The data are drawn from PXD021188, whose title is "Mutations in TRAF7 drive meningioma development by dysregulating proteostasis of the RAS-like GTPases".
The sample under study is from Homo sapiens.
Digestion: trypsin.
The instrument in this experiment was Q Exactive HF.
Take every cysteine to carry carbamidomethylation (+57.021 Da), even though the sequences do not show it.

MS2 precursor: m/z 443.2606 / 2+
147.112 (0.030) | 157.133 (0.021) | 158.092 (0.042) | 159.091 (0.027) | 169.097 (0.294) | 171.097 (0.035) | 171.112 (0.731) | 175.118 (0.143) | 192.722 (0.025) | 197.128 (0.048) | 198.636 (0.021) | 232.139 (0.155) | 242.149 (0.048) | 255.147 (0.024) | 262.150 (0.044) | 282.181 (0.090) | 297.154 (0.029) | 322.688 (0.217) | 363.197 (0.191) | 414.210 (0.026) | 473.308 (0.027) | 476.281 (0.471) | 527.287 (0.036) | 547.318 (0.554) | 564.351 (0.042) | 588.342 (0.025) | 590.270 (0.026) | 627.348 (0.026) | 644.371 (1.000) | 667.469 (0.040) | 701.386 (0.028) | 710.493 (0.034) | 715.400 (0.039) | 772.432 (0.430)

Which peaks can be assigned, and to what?
y1 +R 175.12
y2 +S 262.15
y3 +T 363.20
y4 +L 476.28
y5 +A 547.32
y6 +P 644.37
y6²⁺ 322.69
y8 +GA 772.43
b2 +LG 171.11
b3 +A 242.15
y1-NH3 158.09
y6-NH3 627.35
int. AP 169.10
int. PAL 282.18
int. GAPA 297.15

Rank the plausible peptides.
LGAPALTSR (confidence 0.99)

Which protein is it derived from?
Serine hydroxymethyltransferase, mitochondrial (SHMT2, P34897), residues 426 to 434.